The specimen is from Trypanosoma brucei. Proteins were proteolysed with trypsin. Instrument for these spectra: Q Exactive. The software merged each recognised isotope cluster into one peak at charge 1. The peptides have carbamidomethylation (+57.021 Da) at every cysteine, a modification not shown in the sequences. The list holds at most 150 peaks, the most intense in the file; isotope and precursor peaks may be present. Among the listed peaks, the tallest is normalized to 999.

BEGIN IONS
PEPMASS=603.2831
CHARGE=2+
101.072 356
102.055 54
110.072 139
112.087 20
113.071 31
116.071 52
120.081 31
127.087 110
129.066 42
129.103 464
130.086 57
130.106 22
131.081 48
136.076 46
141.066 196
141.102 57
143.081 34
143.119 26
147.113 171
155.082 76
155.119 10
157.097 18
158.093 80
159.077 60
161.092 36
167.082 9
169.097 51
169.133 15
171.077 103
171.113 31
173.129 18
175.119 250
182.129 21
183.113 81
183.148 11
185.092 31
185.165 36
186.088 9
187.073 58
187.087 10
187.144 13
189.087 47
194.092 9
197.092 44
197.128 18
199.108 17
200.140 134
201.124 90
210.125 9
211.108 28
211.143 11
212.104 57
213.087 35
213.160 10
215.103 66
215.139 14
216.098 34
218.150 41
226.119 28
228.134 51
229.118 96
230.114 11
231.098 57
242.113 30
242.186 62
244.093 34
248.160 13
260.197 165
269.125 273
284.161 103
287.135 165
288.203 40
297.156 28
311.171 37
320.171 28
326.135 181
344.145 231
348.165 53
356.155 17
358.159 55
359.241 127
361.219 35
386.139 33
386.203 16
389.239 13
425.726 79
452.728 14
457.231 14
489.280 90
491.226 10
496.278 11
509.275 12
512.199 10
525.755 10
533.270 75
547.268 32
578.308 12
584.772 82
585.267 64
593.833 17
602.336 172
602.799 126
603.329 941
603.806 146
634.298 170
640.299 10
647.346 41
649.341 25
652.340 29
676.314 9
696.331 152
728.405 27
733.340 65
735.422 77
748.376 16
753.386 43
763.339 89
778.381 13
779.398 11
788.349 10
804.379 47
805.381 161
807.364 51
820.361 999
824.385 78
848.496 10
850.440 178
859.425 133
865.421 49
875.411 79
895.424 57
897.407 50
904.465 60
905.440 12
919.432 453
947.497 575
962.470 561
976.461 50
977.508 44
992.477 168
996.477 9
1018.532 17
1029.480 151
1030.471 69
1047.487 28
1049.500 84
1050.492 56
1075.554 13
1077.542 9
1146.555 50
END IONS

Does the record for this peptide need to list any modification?
None to report.

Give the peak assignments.
175.119 y1; 288.203 y2; 359.241 y3; 634.298 y5; 763.339 y6; 820.361 y7; 919.432 y8; 1047.487 y9; 159.077 b2; 287.135 b3; 386.203 b4; 158.093 y1-NH3; 1029.480 y9-H2O; 1030.471 y9-NH3; 141.066 b2-H2O; 269.125 b3-H2O; 131.081 a2; 101.072 imm Q; 102.055 imm E; 112.087 imm R-NH3

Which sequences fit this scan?
- GTQVGECDALR [near certain, 99%]